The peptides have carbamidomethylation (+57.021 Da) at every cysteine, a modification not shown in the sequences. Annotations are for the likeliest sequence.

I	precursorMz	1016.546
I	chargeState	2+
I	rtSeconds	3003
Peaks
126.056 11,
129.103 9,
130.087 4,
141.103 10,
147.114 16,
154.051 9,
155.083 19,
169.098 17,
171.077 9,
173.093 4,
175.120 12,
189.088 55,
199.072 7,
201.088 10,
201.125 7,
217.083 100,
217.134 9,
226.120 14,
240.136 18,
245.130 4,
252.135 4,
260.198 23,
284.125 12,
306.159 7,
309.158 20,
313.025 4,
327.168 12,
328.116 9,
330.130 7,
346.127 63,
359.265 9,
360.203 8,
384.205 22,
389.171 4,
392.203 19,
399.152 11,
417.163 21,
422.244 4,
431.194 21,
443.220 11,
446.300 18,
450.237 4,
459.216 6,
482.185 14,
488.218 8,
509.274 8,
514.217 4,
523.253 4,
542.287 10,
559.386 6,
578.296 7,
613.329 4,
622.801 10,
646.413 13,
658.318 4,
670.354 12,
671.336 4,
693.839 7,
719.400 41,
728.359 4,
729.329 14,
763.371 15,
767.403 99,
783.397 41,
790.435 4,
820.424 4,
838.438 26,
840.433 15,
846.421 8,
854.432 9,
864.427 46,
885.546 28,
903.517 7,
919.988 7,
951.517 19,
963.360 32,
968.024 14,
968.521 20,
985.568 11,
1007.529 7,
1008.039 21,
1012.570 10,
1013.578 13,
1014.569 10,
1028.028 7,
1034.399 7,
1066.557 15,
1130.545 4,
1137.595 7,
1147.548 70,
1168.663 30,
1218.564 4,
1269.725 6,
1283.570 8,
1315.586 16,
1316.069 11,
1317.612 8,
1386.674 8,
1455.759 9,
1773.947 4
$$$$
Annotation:
* 147.11 = y1
* 260.20 = y2
* 359.27 = y3
* 446.30 = y4
* 559.39 = y5
* 646.41 = y6
* 885.55 = y9
* 1168.66 = y12
* 1269.73 = y13
* 968.02 = y20^2+
* 252.14 = b3
* 450.24 = b5
* 578.30 = b6
* 763.37 = b8
* 864.43 = b9
* 1147.55 = b12
* 1386.67 = b15
* 129.10 = y1-H2O
* 130.09 = y1-NH3
* 846.42 = b9-H2O
* 422.24 = a5
* 1007.53 = parent-H2O^2+
* 1008.04 = parent-NH3^2+
* 240.14 = internal PAA
* 284.13 = internal PGE
* 309.16 = internal PTQ-H2O
* 327.17 = internal PTQ
* 523.25 = internal PGEPAA
* 968.52 = y20^2+ isotope
Plausible peptides:
- PPGPTQGQTPGEPAASLSVLK, probability 98%
Modified residues: none | Organism: Homo sapiens | Precursor neutral mass: 2031.077 Da

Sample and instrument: The origin of the sample is Homo sapiens. The fragmentation method was HCD.